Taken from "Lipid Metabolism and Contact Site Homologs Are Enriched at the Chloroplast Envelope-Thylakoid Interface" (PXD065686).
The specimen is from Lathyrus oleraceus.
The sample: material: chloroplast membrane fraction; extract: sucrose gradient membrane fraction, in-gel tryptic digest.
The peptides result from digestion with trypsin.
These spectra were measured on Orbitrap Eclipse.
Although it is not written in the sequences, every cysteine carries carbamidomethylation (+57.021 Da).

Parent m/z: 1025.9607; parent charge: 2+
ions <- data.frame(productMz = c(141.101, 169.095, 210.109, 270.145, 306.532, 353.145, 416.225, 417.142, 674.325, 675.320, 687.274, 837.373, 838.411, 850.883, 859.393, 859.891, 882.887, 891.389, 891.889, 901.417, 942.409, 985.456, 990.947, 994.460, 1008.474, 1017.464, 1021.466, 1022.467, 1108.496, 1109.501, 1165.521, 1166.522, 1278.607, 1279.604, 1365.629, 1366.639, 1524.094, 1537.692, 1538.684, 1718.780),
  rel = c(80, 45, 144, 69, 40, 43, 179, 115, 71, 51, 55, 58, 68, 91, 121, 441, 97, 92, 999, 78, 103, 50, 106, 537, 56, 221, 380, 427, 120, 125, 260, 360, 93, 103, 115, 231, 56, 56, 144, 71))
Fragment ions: y4 416.225, y7 +GSN 674.325, y8 +Y 837.373, y10 +PS 1021.466, y11 +S 1108.496, y12 +G 1165.521, y13 +L 1278.607, y14 +S 1365.629, y16 +GD 1537.692, y18²⁺ +PM(+15.99) 891.389, b2 +AP 169.095, b3 +T 270.145, y18-CH4SO²⁺ 859.393, y18-NH3²⁺ 882.887, b12-H2O 1109.501, a2 141.101, PM(+15.99)GD internal 417.142, y10 isotope 1022.467, y12 isotope 1166.522, y13 isotope 1279.604
Putative peptide: APTPM(+15.99)GDSLGSPSYGSNPGSR (99%)
Molecular formula: C84H131N25O33S
Calculated mass: 2049.9062 Da
Precursor mass error: +0.3 ppm
Bonds covered: 11 of 20
Protein: Protein PLASTID TRANSCRIPTIONALLY ACTIVE 12 (KIW84_015143, A0A9D5H068)
Taxon: Pisum sativum
Observed mass: 2049.907 Da